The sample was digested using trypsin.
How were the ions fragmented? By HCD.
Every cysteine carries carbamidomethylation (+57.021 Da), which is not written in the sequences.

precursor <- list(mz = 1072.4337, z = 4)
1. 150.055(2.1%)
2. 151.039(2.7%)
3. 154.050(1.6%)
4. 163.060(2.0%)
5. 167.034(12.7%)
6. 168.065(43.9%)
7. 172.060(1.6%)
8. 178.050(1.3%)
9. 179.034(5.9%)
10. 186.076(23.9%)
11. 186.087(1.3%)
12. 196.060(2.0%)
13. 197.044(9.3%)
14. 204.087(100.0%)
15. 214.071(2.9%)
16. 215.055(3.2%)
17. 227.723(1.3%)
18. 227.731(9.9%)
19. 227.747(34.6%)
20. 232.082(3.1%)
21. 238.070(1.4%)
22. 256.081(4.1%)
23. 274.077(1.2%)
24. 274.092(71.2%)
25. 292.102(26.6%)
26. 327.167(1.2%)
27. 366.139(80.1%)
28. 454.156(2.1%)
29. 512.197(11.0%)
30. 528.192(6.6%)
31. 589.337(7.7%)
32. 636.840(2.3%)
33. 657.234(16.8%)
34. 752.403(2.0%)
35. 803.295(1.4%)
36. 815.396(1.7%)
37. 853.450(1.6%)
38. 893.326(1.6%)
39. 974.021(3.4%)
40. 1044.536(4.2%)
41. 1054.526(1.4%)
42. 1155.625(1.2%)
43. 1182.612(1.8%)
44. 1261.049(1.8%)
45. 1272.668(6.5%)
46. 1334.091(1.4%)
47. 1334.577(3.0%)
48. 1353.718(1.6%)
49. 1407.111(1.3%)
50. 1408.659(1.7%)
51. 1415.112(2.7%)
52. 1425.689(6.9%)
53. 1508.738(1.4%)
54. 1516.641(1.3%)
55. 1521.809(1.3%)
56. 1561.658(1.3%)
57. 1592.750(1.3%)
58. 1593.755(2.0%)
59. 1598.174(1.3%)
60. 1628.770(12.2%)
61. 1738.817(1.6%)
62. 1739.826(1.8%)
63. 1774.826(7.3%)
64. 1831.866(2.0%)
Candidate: NESLETYPLTMK plus an N-glycan near 2861 Da; its composition is open
Probability correct: 90%
Other candidates: none found
Observed mass: 4285.706 Da
Fragment assignments:
mz,ion
204.09,oxonium HexNAc
366.14,oxonium HexHexNAc
274.09,oxonium NeuAc-H2O
168.07,oxonium HexNAc-2H2O
292.10,oxonium NeuAc
186.08,oxonium HexNAc-H2O
657.23,oxonium HexHexNAcNeuAc
1628.77,Y1
589.34,y5
1425.69,Y0
528.19,oxonium Hex2HexNAc
752.40,y6
1831.87,Y2
1182.61,y10
853.45,y7